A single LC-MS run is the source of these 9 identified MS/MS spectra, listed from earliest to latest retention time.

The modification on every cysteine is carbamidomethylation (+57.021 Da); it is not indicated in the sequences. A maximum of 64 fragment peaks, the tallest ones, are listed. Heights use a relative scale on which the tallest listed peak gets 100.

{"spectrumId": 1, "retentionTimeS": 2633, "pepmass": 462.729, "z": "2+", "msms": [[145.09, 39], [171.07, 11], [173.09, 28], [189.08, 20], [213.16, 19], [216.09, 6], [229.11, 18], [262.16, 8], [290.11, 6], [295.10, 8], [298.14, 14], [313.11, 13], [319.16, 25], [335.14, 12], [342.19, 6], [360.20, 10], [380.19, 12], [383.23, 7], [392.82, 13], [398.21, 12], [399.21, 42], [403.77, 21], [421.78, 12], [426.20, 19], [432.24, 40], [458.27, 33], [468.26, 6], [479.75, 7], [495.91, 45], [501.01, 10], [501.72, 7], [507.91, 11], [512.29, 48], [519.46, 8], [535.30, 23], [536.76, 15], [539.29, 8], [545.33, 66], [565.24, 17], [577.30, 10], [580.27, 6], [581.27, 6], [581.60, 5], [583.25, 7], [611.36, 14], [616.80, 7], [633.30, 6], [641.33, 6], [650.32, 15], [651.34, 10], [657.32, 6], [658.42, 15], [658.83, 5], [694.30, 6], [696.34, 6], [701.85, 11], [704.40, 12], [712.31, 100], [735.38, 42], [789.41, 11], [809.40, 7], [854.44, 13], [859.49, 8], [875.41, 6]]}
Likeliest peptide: VLFTECR (confidence 85%) / anything else (confidence 15%)
Fragment assignments: 335.14 [y2+], 565.24 [y4+], 712.31 [y5+], 213.16 [b2+], 694.30 [y5-H2O+]

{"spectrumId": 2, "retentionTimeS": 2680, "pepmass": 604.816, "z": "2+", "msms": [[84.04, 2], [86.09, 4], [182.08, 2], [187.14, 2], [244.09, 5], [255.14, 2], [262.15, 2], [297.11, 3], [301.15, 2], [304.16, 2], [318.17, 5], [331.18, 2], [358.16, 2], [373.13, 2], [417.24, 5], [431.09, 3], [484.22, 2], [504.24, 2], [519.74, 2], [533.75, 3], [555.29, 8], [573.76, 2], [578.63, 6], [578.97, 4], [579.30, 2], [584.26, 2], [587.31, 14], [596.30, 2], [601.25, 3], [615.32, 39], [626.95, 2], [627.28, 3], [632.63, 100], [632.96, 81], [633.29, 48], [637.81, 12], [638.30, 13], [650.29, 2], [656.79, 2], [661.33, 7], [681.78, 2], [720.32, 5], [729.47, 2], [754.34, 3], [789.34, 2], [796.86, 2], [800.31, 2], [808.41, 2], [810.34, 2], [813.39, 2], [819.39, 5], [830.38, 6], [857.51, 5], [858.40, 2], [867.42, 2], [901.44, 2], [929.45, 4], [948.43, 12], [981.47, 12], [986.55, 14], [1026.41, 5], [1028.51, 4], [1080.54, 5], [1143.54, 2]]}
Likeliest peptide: KVNLDTFESR (confidence 90%)
Fragment assignments: 262.15 [y2+], 754.34 [y6+], 867.42 [y7+], 981.47 [y8+], 1080.54 [y9+], 596.30 [parent-NH3++]

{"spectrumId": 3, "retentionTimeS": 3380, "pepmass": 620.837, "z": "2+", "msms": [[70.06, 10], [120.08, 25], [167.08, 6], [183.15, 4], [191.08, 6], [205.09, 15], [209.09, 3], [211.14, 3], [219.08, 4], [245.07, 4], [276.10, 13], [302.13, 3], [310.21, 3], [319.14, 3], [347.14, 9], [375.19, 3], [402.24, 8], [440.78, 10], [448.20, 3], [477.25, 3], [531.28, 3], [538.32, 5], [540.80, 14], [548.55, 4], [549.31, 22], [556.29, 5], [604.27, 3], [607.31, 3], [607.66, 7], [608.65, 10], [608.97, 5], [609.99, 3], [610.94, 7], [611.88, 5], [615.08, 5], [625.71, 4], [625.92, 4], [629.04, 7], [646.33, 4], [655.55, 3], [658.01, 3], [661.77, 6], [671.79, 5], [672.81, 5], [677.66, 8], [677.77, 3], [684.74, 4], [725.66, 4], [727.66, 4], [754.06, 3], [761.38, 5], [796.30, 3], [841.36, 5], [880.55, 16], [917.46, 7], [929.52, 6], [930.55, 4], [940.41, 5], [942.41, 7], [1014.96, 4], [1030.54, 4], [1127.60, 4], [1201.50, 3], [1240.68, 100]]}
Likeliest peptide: IPINILEEGDK (confidence 90%)
Fragment assignments: 448.20 [y4+], 917.46 [y8+], 1030.54 [y9+], 1127.60 [y10+], 183.15 [a2+], 1240.68 [parent+]

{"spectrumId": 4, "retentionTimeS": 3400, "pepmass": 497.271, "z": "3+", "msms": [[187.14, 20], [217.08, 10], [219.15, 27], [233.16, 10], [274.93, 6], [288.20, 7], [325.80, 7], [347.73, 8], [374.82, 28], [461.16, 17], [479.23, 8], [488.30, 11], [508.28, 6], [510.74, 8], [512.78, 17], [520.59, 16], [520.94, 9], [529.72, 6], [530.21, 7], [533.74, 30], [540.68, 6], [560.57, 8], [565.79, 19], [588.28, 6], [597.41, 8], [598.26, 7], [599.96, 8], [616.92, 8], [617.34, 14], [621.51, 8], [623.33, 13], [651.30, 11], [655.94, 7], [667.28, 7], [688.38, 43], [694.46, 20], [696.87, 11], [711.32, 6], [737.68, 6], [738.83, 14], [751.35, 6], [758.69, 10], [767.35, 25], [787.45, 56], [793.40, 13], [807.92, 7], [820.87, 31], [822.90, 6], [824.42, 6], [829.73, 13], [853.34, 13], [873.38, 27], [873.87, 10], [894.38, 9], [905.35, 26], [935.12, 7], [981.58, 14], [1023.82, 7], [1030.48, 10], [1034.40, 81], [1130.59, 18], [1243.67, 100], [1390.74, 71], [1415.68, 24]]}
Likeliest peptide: VFLDEVVAEANRK (confidence 99%)
Fragment assignments: 488.30 [y4+], 617.34 [y5+], 688.38 [y6+], 787.45 [y7+], 508.28 [y9++], 1130.59 [y10+], 565.79 [y10++], 1243.67 [y11+], 1390.74 [y12+], 219.15 [a2+]

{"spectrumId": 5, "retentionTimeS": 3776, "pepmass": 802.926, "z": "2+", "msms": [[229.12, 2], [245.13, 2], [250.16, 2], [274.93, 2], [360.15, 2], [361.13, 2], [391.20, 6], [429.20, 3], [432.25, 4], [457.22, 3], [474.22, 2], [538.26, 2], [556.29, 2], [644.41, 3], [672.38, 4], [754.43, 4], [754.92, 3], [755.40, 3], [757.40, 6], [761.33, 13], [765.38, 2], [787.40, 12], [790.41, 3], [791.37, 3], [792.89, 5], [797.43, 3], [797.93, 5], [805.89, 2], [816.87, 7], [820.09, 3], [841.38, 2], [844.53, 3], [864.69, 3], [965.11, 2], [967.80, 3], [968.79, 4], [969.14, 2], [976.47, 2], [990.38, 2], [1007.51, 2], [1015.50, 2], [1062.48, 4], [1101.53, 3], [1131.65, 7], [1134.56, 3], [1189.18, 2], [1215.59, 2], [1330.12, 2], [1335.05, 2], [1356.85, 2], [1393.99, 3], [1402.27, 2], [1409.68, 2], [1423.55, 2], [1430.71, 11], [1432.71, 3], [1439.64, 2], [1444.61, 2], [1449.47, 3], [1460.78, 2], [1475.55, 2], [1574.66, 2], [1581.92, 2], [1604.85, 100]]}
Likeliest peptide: SGTDIESASILVSIGR (confidence 90%)
Fragment assignments: 432.25 [y4+], 644.41 [y6+], 844.53 [y8+], 1131.65 [y11+], 1460.78 [y14+], 361.13 [b4+], 474.22 [b5+], 761.33 [b8+]

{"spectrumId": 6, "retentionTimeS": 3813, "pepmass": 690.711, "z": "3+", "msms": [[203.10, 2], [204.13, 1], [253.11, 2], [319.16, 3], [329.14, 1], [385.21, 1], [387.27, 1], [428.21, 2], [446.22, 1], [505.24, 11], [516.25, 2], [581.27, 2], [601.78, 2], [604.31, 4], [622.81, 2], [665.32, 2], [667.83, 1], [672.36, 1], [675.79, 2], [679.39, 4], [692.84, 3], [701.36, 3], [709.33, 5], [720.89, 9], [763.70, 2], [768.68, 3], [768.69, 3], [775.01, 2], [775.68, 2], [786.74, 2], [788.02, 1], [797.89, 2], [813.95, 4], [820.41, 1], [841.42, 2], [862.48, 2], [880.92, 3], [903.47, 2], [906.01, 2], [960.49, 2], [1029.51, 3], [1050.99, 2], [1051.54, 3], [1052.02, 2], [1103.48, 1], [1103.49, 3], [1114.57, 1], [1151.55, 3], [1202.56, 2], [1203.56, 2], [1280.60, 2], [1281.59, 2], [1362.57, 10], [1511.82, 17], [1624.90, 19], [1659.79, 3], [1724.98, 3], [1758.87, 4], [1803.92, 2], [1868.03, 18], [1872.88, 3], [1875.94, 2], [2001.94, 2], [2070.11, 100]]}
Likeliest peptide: TTGSVIAGGLESLERPDIVR (confidence 90%)
Fragment assignments: 387.27 [y3+], 720.89 [y13++], 1511.82 [y14+], 1624.90 [y15+], 862.48 [y16++], 906.01 [y17++], 1868.03 [y18+], 203.10 [b2+], 446.22 [b5+], 329.14 [b4-H2O+], 428.21 [b5-H2O+], 2070.11 [parent+]

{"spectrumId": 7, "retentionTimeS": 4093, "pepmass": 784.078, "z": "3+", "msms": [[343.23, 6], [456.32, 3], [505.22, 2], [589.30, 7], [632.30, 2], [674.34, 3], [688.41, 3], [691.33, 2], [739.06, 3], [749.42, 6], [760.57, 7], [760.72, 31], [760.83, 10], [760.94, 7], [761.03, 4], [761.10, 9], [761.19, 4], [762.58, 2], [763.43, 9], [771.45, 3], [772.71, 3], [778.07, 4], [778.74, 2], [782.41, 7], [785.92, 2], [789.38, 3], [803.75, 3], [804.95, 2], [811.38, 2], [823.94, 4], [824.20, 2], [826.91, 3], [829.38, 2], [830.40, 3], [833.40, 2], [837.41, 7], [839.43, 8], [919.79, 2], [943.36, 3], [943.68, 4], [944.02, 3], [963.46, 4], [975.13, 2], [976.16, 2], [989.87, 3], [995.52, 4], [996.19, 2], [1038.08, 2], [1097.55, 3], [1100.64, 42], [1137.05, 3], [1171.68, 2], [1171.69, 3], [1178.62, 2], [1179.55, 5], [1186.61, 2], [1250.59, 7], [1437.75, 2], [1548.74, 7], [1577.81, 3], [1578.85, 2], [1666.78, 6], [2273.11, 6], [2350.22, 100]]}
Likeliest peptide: VTTSDGIVGYGEAPTTLMTLPVK (confidence 90%)
Fragment assignments: 343.23 [y3+], 456.32 [y4+], 688.41 [y6+], 1100.64 [y10+], 1171.68 [y11+], 1577.81 [y15+], 674.34 [b7+], 1179.55 [b12+], 1250.59 [b13+], 778.07 [parent-H2O+++], 2350.22 [parent+]

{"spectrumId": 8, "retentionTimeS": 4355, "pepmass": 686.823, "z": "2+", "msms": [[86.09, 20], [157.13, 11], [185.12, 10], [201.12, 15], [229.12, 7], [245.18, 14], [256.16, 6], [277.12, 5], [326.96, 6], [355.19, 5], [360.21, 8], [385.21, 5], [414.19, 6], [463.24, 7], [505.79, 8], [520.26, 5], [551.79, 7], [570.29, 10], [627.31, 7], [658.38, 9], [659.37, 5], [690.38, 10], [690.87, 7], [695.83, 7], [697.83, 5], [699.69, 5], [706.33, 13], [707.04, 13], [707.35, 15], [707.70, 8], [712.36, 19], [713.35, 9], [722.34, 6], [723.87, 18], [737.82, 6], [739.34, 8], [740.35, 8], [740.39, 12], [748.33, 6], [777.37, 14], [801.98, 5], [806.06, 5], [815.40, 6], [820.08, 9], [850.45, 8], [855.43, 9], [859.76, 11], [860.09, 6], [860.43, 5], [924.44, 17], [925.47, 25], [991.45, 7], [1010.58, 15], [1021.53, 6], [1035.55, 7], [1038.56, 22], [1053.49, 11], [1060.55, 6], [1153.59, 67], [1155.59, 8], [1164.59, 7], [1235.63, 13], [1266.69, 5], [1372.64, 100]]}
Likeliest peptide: ATFEFAWVMDR (confidence 90%)
Fragment assignments: 520.26 [y4+], 706.33 [y5+], 777.37 [y6+], 924.44 [y7+], 1053.49 [y8+], 1372.64 [parent+]

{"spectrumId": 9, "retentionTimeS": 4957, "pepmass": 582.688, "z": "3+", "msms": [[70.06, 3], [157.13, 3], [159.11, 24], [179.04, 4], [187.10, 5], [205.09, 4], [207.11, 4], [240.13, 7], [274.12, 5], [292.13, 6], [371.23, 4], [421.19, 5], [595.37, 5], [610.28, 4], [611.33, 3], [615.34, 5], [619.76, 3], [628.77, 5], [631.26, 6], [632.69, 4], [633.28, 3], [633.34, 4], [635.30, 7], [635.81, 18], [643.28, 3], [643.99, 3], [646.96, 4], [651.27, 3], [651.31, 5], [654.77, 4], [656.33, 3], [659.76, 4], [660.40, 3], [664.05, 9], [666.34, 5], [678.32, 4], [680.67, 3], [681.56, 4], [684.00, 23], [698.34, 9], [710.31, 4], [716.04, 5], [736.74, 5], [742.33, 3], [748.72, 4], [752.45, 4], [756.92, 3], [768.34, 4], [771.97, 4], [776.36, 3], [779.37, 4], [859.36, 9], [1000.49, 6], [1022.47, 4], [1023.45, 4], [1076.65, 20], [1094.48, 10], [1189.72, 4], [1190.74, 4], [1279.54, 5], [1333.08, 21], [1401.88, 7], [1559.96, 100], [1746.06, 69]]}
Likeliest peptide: SVGTVILGFVLNGTLKK (confidence 90%)
Fragment assignments: 660.40 [y6+], 1076.65 [y10+], 1189.72 [y11+], 595.37 [y11++], 1401.88 [y13+], 1559.96 [y15+], 771.97 [y15-NH3++], 159.11 [a2+], 1746.06 [parent+], 371.23 [internal-GTVI]

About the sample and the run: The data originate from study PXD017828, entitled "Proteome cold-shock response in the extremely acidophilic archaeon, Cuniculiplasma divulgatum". The sample was obtained from Cuniculiplasma divulgatum. Conditions of this sample: strain: S5 (JCM 30642T); material: cells; medium: modified DSMZ medium 88. The proteins were cleaved with trypsin.